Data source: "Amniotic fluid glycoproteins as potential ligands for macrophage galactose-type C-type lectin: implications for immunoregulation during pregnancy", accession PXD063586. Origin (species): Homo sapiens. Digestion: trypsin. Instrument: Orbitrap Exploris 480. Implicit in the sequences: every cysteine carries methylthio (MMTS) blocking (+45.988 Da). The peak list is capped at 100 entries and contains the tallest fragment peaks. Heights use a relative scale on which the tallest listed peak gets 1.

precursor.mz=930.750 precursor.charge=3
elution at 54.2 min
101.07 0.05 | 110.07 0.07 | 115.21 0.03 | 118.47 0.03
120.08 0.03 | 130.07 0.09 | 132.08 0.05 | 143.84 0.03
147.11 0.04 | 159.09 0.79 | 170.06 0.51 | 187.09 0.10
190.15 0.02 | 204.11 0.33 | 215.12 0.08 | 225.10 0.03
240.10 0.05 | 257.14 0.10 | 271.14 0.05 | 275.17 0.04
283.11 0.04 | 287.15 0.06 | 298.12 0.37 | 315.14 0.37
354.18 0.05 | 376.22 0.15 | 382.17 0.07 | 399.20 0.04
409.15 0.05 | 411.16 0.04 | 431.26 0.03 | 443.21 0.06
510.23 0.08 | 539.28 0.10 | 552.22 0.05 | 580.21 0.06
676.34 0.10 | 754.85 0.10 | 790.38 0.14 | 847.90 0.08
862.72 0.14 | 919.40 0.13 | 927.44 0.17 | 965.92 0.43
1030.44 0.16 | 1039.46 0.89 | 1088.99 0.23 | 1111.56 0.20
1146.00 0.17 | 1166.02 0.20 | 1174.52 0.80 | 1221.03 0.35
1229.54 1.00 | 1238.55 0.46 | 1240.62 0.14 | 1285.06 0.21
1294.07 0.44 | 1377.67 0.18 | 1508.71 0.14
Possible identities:
#1 WQQGNVFSCSVMHEALHNHYTQK, 0.99
Elemental formula: C121H176N36O35S3 | Monoisotopic mass: 2789.2261 Da | Intensity explained: 75% | Backbone bonds with an ion: 18 of 22 | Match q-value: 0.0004 | Measured neutral mass: 2789.228 Da | Residues whose order the peaks leave open: W1-Q2, S8-C9, S10-V11, A15-L16
Peak annotations:
| m/z | ion |
|---|---|
| 1229.54 | y21-18(2+) |
| 1039.46 | y17(2+) |
| 1174.52 | y20(2+) |
| 159.09 | imm W |
| 1238.55 | y21(2+) |
| 1294.07 | y22-17(2+) |
| 965.92 | y16(2+) |
| 298.12 | b2-17 |
| 315.14 | b2 |
| 1088.99 | y18(2+) |
| 1111.56 | y9 |
| 1166.02 | y20-17(2+) |
| 1377.67 | y11 |
| 927.44 | y7 |
| 1146.00 | y19(2+) |
| 1030.44 | y17-18(2+) |
| 376.22 | y3 |
| 1508.71 | y12 |
| 790.38 | y6 |
| 1240.62 | y10 |
| 754.85 | y12(2+) |
| 676.34 | y5 |
| 539.28 | y4 |
| 847.90 | y14(2+) |
| 110.07 | imm H |
| 443.21 | b3 |
| 287.15 | a2 |
| 101.07 | imm Q |
| 271.14 | int(GNV) |
| 147.11 | y1 |
| 399.20 | int(QGNV) |
| 275.17 | y2 |
| 120.08 | imm F |